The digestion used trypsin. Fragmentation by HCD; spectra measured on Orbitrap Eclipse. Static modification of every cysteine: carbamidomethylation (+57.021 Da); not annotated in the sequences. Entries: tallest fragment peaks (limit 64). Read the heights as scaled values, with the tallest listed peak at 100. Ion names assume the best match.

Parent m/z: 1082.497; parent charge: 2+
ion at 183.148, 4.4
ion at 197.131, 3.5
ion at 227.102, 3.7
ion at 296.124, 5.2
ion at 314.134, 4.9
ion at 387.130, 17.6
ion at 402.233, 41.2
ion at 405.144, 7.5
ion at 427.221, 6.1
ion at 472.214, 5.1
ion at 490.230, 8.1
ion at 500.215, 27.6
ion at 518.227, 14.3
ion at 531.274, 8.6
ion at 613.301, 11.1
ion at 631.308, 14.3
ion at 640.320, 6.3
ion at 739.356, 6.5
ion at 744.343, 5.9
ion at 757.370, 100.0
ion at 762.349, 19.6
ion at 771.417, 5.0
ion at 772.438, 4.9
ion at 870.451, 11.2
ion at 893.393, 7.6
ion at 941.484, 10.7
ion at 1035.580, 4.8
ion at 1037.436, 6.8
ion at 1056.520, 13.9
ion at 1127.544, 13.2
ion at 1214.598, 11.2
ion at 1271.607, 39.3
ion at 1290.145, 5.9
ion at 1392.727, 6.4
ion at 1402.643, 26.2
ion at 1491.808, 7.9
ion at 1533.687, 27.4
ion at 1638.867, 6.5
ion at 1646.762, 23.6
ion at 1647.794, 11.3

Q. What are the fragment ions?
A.
int. PE 227.102
int. EPS-H2O 296.124
int. EPS 314.134
b4-H2O 387.130
y4 402.233
b4 405.144
a5 490.230
b5-H2O 500.215
b5 518.227
y5 531.274
b6-H2O 613.301
b6 631.308
y7-H2O 739.356
b7-H2O 744.343
y7 757.370
b7 762.349
y8 870.451
b8 893.393
y9 941.484
b10 1037.436
y10 1056.520
y11 1127.544
y12 1214.598
y13 1271.607
y14 1402.643
y15 1533.687
y16 1646.762

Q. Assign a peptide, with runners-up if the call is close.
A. N(deam)GMTILMMGSADALPEEPSAK - 98%